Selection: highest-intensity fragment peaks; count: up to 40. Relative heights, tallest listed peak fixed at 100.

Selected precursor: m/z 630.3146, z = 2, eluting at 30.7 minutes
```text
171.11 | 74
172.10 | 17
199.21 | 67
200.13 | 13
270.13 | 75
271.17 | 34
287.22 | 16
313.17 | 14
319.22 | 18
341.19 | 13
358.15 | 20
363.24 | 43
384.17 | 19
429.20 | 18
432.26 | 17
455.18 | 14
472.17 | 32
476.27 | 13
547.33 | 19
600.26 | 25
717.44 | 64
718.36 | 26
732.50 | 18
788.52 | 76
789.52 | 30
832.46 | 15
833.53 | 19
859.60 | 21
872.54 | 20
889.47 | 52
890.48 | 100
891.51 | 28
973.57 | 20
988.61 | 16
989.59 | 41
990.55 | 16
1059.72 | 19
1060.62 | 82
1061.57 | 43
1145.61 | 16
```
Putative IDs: {"[+43.0058]-AGDNAAGLAISEK": "65%"}
Interpreted peaks: 363.24 = y3; 476.27 = y4; 547.33 = y5; 717.44 = y7; 788.52 = y8; 859.60 = y9; 973.57 = y10; 1145.61 = y12; 172.10 = b2; 287.22 = b3; 472.17 = b5; 600.26 = b7; 384.17 = b4-NH3; 455.18 = b5-NH3; 718.36 = y7 isotope; 789.52 = y8 isotope

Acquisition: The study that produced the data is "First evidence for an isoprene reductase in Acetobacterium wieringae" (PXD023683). Peptides were produced with trypsin as the protease. Mass spectrometer Orbitrap Fusion Lumos, fragmentation HCD. The fragment scans are low resolution (about ±0.5 m/z).